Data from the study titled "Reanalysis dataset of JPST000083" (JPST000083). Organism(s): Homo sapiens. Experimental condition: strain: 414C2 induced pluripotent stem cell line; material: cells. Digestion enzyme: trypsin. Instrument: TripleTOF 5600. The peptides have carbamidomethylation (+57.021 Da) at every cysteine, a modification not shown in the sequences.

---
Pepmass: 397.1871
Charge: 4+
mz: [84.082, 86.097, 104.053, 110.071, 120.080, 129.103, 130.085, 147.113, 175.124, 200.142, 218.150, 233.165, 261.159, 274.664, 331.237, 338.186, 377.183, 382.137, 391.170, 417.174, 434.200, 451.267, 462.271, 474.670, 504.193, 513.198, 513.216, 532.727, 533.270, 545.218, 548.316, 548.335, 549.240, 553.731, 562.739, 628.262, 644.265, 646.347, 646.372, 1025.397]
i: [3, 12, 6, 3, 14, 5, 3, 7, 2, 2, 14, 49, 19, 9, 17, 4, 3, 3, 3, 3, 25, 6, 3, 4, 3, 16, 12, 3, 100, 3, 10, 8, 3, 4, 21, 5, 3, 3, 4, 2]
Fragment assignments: 147.11 [y1 +K] | 218.15 [y2 +A] | 331.24 [y3 +L] | 462.27 [y4 +M] | 382.14 [b3 +DEH] | 1025.40 [b8] | 513.20 [b8²⁺] | 562.74 [b9²⁺ +V] | 628.26 [b10²⁺ +M] | 129.10 [y1-H2O] | 130.09 [y1-NH3] | 200.14 [y2-H2O] | 504.19 [b8-H2O²⁺] | 553.73 [b9-H2O²⁺] | 84.08 [imm(K-NH3)] | 86.10 [imm(L/I)] | 104.05 [imm(M)] | 110.07 [imm(H)]
Leading candidate: DEHNEERDVMLAK, 0.99
PTMs: none
Elemental formula: C64H104N20O25S
Calculated monoisotopic mass: 1584.7202 Da
Precursor error: -0.6 ppm
Matched intensity: 31%
Cleavages seen: 6 of 12
Protein's organism: Homo sapiens
Measured neutral mass: 1584.719 Da
Order not shown by the fragments: D1-H3, N4-D8